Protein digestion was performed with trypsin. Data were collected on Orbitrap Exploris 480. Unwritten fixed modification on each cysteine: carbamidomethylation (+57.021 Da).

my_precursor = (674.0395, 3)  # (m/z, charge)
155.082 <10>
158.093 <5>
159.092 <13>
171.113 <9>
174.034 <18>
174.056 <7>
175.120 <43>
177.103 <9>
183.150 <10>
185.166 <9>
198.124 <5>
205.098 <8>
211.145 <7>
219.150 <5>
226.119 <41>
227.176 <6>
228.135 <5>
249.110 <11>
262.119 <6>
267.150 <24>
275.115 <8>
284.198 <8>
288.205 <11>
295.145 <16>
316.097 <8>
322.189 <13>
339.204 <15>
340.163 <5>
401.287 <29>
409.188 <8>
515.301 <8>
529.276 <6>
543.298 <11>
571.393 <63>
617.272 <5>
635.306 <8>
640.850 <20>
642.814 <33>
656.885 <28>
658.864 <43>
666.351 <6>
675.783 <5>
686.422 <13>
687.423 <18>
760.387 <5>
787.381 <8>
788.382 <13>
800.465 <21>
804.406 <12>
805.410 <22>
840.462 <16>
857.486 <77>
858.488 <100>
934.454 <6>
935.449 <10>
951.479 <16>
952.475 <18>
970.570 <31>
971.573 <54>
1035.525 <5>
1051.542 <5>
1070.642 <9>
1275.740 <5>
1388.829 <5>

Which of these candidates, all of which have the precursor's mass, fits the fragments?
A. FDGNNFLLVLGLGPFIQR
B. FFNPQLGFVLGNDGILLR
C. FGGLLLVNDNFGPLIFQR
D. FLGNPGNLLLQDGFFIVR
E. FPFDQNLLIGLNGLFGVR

Candidate B.

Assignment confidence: very high
Matched peaks: 175.120 -> y1; 288.205 -> y2; 401.287 -> y3; 571.393 -> y5; 686.422 -> y6; 800.465 -> y7; 857.486 -> y8; 970.570 -> y9; 295.145 -> b2; 409.188 -> b3; 804.406 -> b7; 951.479 -> b8; 158.093 -> y1-17; 840.462 -> y8-17; 617.272 -> b5-17; 787.381 -> b7-17; 934.454 -> b8-17; 267.150 -> a2; 284.198 -> int(GIL); 339.204 -> int(PQL); 340.163 -> int(NPQ); 543.298 -> int(PQLGF); 952.475 -> b8 13C